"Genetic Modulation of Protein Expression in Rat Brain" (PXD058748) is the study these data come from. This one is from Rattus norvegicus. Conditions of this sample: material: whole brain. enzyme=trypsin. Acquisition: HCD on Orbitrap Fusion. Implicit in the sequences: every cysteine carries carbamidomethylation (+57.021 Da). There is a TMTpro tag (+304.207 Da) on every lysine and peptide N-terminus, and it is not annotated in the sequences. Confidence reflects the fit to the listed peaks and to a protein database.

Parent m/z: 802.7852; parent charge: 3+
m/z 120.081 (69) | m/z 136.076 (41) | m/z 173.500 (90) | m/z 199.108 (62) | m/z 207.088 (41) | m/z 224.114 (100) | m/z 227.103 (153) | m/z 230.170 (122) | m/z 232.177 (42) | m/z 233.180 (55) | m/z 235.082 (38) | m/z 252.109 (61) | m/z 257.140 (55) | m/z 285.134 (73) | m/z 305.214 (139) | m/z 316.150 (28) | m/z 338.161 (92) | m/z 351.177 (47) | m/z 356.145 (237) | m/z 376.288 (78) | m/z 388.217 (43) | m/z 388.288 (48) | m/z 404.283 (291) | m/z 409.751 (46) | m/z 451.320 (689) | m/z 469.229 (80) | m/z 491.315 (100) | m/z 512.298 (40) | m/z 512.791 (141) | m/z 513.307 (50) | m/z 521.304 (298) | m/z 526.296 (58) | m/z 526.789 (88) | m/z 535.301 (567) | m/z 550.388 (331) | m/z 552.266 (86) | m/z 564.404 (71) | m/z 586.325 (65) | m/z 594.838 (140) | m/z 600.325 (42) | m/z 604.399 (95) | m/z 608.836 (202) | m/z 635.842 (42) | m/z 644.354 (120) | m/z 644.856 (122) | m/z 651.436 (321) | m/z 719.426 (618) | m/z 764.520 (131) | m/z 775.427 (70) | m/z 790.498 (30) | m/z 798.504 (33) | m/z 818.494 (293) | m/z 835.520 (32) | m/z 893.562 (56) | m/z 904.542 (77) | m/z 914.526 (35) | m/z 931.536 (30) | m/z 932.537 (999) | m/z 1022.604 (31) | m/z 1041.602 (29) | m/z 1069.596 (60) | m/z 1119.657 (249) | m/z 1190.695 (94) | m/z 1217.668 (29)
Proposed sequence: VSLDVNHFAPEELTVK (99%)
Chemical formula: C97[13C]14H178N22[15N]4O32 | Calculated monoisotopic mass: 2405.3452 Da | Error: -4.7 ppm | Source protein: Heat shock protein beta-1 (Hspb1, P42930) | Residues: 101-116 | Precursor neutral mass: 2405.334 Da
Interpreted peaks:
120.081: imm F
199.108: PE-CO internal
224.114: NH-CO internal
227.103: PE internal
252.109: NH internal
257.140: HF-CO internal
285.134: HF internal
305.214: whole tag
316.150: SLD internal
351.177: VNH internal
356.145: PEE internal
376.288: a1
404.283: b1
451.320: y1
469.229: PEEL internal
491.315: b2
526.296: b7-H2O++
526.789: b7-NH3++
535.301: b7++
550.388: y2
600.325: b8-NH3++
604.399: b3
608.836: b8++
635.842: b9-NH3++
644.354: b9++
644.856: b9++ iso1
651.436: y3
719.426: b4
764.520: y4
790.498: a5
818.494: b5
893.562: y5
904.542: a6
914.526: b6-H2O
932.537: b6
1022.604: y6
1041.602: a7
1069.596: b7
1119.657: y7
1190.695: y8